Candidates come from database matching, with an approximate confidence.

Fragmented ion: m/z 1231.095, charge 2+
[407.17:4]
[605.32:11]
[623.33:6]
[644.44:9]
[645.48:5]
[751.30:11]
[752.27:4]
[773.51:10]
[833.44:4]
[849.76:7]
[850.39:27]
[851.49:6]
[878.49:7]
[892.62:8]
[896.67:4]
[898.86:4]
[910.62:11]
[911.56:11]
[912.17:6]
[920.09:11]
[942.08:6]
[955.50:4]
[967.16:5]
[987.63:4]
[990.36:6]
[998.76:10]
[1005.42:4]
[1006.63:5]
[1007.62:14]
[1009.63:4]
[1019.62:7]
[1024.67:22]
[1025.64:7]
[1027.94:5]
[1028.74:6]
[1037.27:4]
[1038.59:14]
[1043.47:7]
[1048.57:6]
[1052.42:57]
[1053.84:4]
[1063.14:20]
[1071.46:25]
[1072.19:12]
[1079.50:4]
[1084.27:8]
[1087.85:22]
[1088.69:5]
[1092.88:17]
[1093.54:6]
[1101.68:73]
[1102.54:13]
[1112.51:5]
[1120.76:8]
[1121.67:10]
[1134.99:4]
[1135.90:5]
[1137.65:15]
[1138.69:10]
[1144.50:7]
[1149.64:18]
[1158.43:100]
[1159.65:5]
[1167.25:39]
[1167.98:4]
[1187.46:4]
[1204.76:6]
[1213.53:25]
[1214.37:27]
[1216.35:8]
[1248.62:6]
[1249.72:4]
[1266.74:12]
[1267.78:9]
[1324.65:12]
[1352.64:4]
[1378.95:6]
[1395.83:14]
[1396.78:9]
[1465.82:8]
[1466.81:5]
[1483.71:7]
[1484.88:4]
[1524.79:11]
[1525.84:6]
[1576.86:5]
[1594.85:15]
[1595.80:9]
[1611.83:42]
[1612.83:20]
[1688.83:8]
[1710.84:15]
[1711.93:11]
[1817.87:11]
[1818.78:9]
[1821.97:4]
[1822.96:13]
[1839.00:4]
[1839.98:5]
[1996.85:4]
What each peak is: 407.17 b3 | 605.32 b5-H2O | 623.33 b5 | 644.44 y5 | 645.48 y5 13C | 751.30 b6 | 752.27 b6 13C | 773.51 y6 | 833.44 b7-NH3 | 850.39 b7 | 851.49 b7 13C | 892.62 y7-H2O | 910.62 y7 | 920.09 y15 2+ | 1006.63 y8-H2O | 1007.62 y8-NH3 | 1024.67 y8 | 1025.64 y8 13C | 1038.59 a9 | 1048.57 b9-H2O | 1052.42 b17 2+ | 1071.46 y18 2+ | 1101.68 b18 2+ | 1137.65 y9 | 1138.69 y9 13C | 1158.43 b19 2+ | 1248.62 y10-H2O | 1266.74 y10 | 1267.78 y10 13C | 1324.65 b11 | 1395.83 y11 | 1396.78 y11 13C | 1524.79 y12 | 1525.84 y12 13C | 1594.85 y13-NH3 | 1595.80 y13-NH3 13C | 1611.83 y13 | 1612.83 y13 13C | 1688.83 b14 | 1710.84 y14 | 1711.93 y14 13C | 1817.87 b15 | 1818.78 b15 13C | 1821.97 y15-NH3 | 1839.00 y15 | 1839.98 y15 13C
Possible identities:
- (+57.02)-YVSSEQVSEEEINHEREVLK (prob. 0.65)
Measured neutral mass: 2460.175 Da

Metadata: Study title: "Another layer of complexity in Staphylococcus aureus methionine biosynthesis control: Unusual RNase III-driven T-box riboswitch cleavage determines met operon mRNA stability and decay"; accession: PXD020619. The sample material stems from Staphylococcus aureus subsp. aureus str. Newman. Recorded for this sample: strain: Newman; material: cells; medium: chemically defined medium without methionine; treatment: methionine addition after methionine deprivation; dose: 10 mM methionine; time: 60 min after methionine addition; method: Orbitrap Elite, label-free. Protein cleavage by trypsin. The fragments were produced by CID. MS2 resolution: low (0.5 m/z tolerance).